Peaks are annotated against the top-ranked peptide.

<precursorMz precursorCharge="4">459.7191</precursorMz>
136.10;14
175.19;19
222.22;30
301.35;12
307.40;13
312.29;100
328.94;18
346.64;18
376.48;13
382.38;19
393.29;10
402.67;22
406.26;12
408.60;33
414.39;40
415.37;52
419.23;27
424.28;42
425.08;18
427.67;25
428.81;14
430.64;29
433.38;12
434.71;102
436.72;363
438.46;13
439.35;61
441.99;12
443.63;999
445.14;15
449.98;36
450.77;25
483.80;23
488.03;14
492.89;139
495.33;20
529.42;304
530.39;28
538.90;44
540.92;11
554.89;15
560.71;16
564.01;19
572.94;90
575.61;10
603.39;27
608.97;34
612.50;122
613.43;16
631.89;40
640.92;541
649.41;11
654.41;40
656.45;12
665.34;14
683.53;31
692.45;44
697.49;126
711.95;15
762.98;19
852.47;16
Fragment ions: 312.29 [y2] | 222.22 [y3++] | 424.28 [y7++] | 492.89 [y8++] | 572.94 [y9++] | 654.41 [y10++] | 436.72 [y10+++] | 414.39 [b2] | 529.42 [b3] | 692.45 [b4] | 495.33 [b6++] | 538.90 [b7++] | 612.50 [b8++] | 640.92 [b9++] | 697.49 [b10++] | 415.37 [y7-H2O++] | 483.80 [y8-H2O++] | 603.39 [b8-H2O++] | 631.89 [b9-H2O++] | 530.39 [b3 13C]
Call: [TMT6plex]-ALDYC[Carbamidomethyl]HSM[Oxidation]GIMHR, confident, 99%
PTMs: a TMT 6/10/11-plex tag on the N-terminus, carbamidomethylation on C5 and oxidation on M8
Formula: C74[13C]4H123N22[15N]O22S3
Calculated monoisotopic mass: 1834.8480 Da
Cleavages seen: 10 of 12
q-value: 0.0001
Residues the ladder does not order: A1-L2, H12-R13

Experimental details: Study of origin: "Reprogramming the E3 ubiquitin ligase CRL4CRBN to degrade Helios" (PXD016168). Biological source: Homo sapiens. Conditions of this sample: run type: fraction series; strain: Jurkat; material: cells; health: T-cell acute lymphoblastic leukemia cell line; time: 4 hours; tmt channels: vehicle (DMSO) x3, ALV1 1 µM, ALV2 1 µM; fraction: 19. Digestion was done with trypsin. The fragmentation method was CID, and the measurements were made on Orbitrap Fusion Lumos. Fragment m/z values are accurate only to about 0.5.